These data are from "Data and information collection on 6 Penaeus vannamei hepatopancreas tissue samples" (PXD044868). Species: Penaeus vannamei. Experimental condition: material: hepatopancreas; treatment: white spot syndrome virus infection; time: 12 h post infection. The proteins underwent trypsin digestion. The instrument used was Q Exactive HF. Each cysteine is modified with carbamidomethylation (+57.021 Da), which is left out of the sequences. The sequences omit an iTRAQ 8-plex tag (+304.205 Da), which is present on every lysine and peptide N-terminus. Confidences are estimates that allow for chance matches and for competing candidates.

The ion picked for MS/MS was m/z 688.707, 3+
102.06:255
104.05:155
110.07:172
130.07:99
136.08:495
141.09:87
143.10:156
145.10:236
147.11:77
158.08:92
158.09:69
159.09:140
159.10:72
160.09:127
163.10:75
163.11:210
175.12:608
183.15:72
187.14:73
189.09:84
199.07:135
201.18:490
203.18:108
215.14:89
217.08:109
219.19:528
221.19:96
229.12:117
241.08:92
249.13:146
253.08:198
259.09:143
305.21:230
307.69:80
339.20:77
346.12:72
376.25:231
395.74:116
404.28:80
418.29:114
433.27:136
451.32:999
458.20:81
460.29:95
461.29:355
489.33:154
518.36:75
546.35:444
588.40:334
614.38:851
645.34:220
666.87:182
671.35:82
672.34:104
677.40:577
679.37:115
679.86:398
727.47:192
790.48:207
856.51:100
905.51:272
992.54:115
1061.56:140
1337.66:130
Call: AGLMLDSSEELYK
Conf.: 99%
PTMs: only the fixed ones | Monoisotopic mass: 2063.1070 Da | Backbone bonds with an ion: 10 of 12 | From protein: Dynein heavy chain, cytoplasmic (C7M84_025389, A0A3R7PSP3) | Residues whose order the peaks leave open: G2-L3, S8-E9
Identified fragments: 102.06 = immonium E | 104.05 = immonium M | 136.08 = immonium Y | 189.09 = SE-28 internal | 199.07 = SE-18 internal | 217.08 = SE internal | 229.12 = LD internal | 241.08 = EE-18 internal | 259.09 = EE internal | 307.69 = y2^2 | 346.12 = SEE internal | 376.25 = b1 | 451.32 = y1 | 518.36 = a3 | 546.35 = b3 | 614.38 = y2 | 677.40 = b4 | 727.47 = y3 | 790.48 = b5 | 856.51 = y4 | 905.51 = b6 | 992.54 = b7 | 1061.56 = b8-18 | 1337.66 = b10